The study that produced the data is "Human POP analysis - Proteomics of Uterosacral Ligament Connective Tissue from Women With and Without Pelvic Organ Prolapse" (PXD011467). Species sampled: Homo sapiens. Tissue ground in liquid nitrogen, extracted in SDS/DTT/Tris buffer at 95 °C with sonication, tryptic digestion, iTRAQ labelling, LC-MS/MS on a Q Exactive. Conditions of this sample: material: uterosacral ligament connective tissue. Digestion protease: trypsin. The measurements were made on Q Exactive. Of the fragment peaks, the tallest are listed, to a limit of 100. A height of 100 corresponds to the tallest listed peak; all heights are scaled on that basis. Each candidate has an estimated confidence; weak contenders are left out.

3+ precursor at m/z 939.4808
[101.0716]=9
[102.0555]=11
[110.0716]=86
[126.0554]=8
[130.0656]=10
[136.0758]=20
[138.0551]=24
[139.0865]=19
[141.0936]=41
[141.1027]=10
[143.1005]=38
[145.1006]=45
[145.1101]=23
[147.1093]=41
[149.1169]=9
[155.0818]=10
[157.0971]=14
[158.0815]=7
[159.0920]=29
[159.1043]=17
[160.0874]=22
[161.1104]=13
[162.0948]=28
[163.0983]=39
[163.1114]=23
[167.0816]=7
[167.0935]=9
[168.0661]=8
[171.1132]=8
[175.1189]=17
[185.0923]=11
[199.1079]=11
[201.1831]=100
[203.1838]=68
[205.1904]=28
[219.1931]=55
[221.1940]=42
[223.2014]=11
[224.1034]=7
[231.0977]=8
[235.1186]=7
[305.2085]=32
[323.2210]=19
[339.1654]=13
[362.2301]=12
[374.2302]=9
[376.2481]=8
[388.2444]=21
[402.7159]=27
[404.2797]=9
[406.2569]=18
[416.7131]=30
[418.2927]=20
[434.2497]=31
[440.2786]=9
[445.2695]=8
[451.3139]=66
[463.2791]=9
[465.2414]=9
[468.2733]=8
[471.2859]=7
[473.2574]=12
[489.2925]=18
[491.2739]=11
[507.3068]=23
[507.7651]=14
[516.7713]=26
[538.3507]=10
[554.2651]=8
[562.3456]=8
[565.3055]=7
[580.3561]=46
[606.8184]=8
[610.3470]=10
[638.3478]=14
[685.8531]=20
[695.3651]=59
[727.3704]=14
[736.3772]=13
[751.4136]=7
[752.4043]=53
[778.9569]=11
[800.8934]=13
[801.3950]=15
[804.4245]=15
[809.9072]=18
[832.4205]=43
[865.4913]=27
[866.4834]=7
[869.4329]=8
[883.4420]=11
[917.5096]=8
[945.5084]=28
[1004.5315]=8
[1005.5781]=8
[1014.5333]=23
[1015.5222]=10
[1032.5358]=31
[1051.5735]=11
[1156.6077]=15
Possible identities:
1) (itraq8)-EGFGHLSPTGTTEFWLGN(deam)EK(itraq8) (98%)
Modifications: an iTRAQ 8-plex tag on the N-terminus, deamidation on N18 and an iTRAQ 8-plex tag on K20
Elemental formula: C114[13C]14H190N30[15N]2O39
Monoisotopic mass: 2815.4278 Da
Matched intensity: 40%
Bonds covered: 14 of 19
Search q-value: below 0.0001
Organism: Homo sapiens
Precursor neutral mass: 2815.421 Da
Order taken from the database: T9-E13, G17-N18
Fragment assignments: {"102.0555": "Imm-E", "110.0716": "Imm-H", "159.0920": "Imm-W", "406.2569": "a1", "416.7131": "b5++", "434.2497": "b1", "451.3139": "y1", "463.2791": "a2", "473.2574": "b6++", "491.2739": "b2", "507.7651": "b7-H2O++", "516.7713": "b7++", "562.3456": "y2-H2O", "565.3055": "b8++", "580.3561": "y2", "606.8184": "b9-H2O++", "610.3470": "a3", "638.3478": "b3", "685.8531": "b11-H2O++", "695.3651": "b4", "736.3772": "b12-H2O++", "752.4043": "y4", "800.8934": "b13-H2O++", "801.3950": "b13-H2O++ 13C", "804.4245": "a5", "809.9072": "b13++", "832.4205": "b5", "865.4913": "y5", "883.4420": "b14++", "917.5096": "a6", "945.5084": "b6", "1014.5333": "b7-H2O", "1032.5358": "b7", "1051.5735": "y6"}